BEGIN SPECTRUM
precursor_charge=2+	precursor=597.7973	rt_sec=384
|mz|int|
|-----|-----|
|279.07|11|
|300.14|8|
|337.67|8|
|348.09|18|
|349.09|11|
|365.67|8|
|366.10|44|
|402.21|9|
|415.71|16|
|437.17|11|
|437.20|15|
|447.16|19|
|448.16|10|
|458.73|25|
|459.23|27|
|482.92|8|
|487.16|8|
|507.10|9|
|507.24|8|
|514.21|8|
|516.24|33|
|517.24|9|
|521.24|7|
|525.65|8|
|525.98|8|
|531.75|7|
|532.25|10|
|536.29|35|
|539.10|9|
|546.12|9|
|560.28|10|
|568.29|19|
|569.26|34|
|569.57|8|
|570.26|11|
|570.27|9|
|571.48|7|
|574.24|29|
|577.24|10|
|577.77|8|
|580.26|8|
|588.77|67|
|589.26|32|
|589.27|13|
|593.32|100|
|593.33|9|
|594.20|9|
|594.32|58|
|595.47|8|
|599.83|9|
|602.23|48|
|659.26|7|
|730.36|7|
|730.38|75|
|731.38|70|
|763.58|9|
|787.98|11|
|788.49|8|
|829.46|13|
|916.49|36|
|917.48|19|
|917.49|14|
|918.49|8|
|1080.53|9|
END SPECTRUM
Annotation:
y4: 593.32
y5: 730.38
p-H2O^2+: 588.77
b5: 602.23
b3: 366.10
y7: 916.49
y3: 536.29
y8^2+: 516.24
a5: 574.24
y7^2+ or b8-H2O^2+: 458.73
y7 iso1: 917.48
b4-H2O: 447.16
b3-H2O: 348.09
a4: 437.20
y6: 829.46
b2: 279.07
y5^2+: 365.67
y8-H2O^2+: 507.24
b6: 659.26
Interpretation: YDSVHGKFK[GG] (80%) or YDSVHGK[GG]FK (15%)
Localization is not certain.

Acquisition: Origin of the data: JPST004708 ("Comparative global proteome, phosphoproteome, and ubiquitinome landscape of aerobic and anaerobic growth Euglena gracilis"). The sample was taken from Euglena gracilis. Recorded for this sample: strain: NIES-48; material: cells; treatment: aerobic; medium: nitrogen-free modified Cramer-Myers medium pH 3.5; extract: K-epsilon-GG ubiquitin remnant peptide enrichment; method: timsTOF HT, 60 min gradient, DDA. The proteins had been digested by trypsin. Fragment masses are of low resolution, good to about 0.5 m/z.